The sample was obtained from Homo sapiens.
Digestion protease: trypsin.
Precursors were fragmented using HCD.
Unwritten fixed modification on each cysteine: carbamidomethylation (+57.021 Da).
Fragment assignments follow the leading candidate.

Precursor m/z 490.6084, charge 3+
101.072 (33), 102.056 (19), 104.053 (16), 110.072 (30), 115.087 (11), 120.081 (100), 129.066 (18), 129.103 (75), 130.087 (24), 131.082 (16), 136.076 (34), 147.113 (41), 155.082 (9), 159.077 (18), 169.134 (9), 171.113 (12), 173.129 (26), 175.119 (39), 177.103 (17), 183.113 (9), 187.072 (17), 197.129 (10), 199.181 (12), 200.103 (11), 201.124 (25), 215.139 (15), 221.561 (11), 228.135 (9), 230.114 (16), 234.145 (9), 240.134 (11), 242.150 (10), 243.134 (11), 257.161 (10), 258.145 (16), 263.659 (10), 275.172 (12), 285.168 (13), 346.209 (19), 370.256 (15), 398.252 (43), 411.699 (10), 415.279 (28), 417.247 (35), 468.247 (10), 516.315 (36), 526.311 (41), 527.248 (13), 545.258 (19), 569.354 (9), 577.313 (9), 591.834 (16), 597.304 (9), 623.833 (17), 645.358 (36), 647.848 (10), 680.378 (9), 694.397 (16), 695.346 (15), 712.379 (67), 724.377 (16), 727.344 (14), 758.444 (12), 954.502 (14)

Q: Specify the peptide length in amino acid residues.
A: 14 amino acid residues.

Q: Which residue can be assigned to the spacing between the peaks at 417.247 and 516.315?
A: The gap comes to 99.068. The residue that fits is valine (V), residue mass 99.068.

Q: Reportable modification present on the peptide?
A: Negative.

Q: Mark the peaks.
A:
y_1 147.113
y_2 275.172
y_3 346.209
y_4 417.247
y_5 516.315
y_6 645.358
y_7 758.444
b_3 285.168
b_4 398.252
b_5 526.311
b_5^2 263.659
b_7 712.379
b_9 954.502
y_1-H2O 129.103
y_1-NH3 130.087
y_2-H2O 257.161
y_2-NH3 258.145
b_7-NH3 695.346
a_4 370.256
int. AGL 242.150
Q immonium 101.072
E immonium 102.056

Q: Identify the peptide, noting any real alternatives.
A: RAGLQADLEVAAQK [secure]